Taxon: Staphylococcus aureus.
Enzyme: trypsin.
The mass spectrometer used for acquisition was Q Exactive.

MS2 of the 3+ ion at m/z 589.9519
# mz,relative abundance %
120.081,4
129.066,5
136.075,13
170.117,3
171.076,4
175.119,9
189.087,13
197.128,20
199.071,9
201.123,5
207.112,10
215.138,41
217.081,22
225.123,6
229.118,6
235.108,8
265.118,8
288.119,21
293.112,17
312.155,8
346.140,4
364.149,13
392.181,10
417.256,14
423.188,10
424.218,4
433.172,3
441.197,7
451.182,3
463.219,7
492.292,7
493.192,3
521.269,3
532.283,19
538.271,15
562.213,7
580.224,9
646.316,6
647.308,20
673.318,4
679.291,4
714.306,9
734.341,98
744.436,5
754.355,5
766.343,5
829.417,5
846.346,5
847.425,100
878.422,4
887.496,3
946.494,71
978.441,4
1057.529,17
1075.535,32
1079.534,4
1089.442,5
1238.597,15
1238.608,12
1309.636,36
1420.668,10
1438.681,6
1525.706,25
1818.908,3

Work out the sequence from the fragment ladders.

The precursor appears at m/z 589.9519 with charge 3+; its neutral mass is 1766.834 Da.

y series from the C-terminal end, starting value H2O + H+ (19.018):
y1 175.119: +156.101 = R
y3 417.256: +242.137 = a gap that may be E + L/I, or K + N (this step gives no order)
y4 532.283: +115.027 = D
y5 647.308: +115.025 = D
y6 734.341: +87.033 = S
y7 847.425: +113.084 = L/I
y8 946.494: +99.069 = V
y9 1075.535: +129.041 = E
y10 1238.597: +163.062 = Y
y11 1309.636: +71.039 = A
y12 1438.681: +129.045 = E
y13 1525.706: +87.025 = S
Step from the last y ion to MH+: 242.14 = a gap that may be E + L/I, or K + N (this step gives no order)

Combined: [242.14 Da]SEAYEVLSDD[242.137 Da]R. These steps give only the mass of each gap. Leu and Ile weigh the same, so both are written L.

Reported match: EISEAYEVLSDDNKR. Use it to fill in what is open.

EI weighs 242.127, for the gap of 242.14.
NK weighs 242.138, for the gap of 242.137.
Calculated mass 1766.832 Da; observed 1766.834 Da.

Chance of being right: 99%
Fragment matches: 136.075 imm(Y), 175.119 y(1), 189.087 internal SE-CO, 199.071 internal SE-H2O, 201.123 internal IS, 207.112 internal AY-CO, 215.138 a(2), 217.081 internal SE, 225.123 b(2)-H2O, 229.118 internal EV, 235.108 internal AY, 265.118 internal YE-CO, 288.119 internal SEA, 293.112 internal YE, 312.155 b(3)-H2O, 346.140 internal EAY-H2O, 364.149 internal EAY, 392.181 internal YEV, 417.256 y(3), 424.218 y(7)^2+, 441.197 b(4)-H2O, 451.182 internal SEAY, 463.219 internal AYEV, 493.192 internal EAYE, 532.283 y(4), 538.271 y(9)^2+, 646.316 y(11)-H2O^2+, 647.308 y(5), 734.341 y(6), 754.355 y(13)-H2O^2+, 829.417 y(7)-H2O, 847.425 y(7), 946.494 y(8), 1057.529 y(9)-H2O, 1075.535 y(9), 1238.597 y(10), 1309.636 y(11), 1420.668 y(12)-H2O, 1438.681 y(12), 1525.706 y(13)